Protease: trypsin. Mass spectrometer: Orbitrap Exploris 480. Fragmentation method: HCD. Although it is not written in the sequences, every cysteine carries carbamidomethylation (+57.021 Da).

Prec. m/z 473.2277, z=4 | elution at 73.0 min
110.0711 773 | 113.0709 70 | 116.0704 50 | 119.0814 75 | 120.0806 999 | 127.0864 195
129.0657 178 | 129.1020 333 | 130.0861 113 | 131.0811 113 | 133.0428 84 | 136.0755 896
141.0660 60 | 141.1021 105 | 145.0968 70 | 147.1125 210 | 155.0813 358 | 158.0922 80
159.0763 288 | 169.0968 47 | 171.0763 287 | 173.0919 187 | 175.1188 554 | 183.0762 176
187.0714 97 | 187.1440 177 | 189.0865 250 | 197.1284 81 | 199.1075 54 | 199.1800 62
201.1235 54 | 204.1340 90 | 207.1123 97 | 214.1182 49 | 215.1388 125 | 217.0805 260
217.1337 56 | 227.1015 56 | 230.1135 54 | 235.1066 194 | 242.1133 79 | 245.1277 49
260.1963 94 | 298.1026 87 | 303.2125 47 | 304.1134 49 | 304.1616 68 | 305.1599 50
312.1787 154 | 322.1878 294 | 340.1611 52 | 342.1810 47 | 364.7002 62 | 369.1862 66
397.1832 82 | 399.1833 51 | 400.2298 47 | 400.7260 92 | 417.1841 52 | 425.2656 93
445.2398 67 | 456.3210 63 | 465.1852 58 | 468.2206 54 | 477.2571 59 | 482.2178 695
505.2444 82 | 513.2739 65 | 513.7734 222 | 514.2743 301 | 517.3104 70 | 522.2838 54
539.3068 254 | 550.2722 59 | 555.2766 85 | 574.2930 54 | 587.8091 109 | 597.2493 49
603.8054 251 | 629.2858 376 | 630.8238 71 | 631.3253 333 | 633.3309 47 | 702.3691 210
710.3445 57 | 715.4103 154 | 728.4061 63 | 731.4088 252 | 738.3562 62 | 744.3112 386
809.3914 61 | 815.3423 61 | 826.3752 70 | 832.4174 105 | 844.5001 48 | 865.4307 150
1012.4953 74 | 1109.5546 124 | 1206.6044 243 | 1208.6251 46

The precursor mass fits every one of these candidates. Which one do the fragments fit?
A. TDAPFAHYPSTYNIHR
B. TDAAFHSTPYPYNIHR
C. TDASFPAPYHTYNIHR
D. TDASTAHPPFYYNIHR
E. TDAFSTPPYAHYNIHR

D - TDASTAHPPFYYNIHR. b and y ions that find a matching peak: 6 for A, 6 for B, 6 for C, 12 for D and 7 for E.

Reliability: firm
Ion assignments: y1+ +R 175.1188; y2+ +H 312.1787; y3+ +I 425.2656; y4+ +N 539.3068; y5+ +Y 702.3691; y6+ +Y 865.4307; y7+ +F 1012.4953; y8+ +P 1109.5546; y8++ 555.2766; y9+ +P 1206.6044; y9++ 603.8054; b2+ +TD 217.0805; y1-NH3+ 158.0922; y4-NH3+ 522.2838; a2+ 189.0865; int PPF 342.1810; int STAH 397.1832; int PPFY 505.2444; immonium H 110.0711; immonium F 120.0806; immonium Y 136.0755